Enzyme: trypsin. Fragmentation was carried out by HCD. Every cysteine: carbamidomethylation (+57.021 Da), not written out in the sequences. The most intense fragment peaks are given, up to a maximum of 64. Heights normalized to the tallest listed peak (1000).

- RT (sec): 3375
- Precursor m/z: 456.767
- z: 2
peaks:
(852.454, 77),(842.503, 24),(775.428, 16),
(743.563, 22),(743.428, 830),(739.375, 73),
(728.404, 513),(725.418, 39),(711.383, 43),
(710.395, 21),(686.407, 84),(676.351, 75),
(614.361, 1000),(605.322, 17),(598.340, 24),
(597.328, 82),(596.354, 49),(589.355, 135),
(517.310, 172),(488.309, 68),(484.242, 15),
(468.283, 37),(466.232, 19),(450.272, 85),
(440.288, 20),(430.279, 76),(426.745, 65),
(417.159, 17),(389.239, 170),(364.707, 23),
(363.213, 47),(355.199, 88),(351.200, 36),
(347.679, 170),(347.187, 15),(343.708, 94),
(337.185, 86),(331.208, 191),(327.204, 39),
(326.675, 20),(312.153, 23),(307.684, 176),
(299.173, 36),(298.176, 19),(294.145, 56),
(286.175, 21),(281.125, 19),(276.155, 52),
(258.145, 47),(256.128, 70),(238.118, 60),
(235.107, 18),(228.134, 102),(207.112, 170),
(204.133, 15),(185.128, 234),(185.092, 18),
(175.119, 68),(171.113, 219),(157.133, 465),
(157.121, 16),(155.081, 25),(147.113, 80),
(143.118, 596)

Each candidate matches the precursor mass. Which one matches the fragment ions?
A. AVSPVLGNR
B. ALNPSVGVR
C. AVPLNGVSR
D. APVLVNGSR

B
Matches (b and y ions) = 4 for A, 10 for B, 2 for C and 1 for D.

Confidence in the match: confident, 99%
Peak identities: 157.13 = a_2, 175.12 = y_1, 185.09 = internal PS, 185.13 = b_2, 228.13 = internal LN, 299.17 = b_3, 307.68 = y_6^2+, 331.21 = y_3, 364.71 = y_7^2+, 430.28 = y_4, 466.23 = b_5-NH3, 517.31 = y_5, 596.35 = y_6-H2O, 614.36 = y_6, 710.40 = y_7-H2O, 711.38 = y_7-NH3, 728.40 = y_7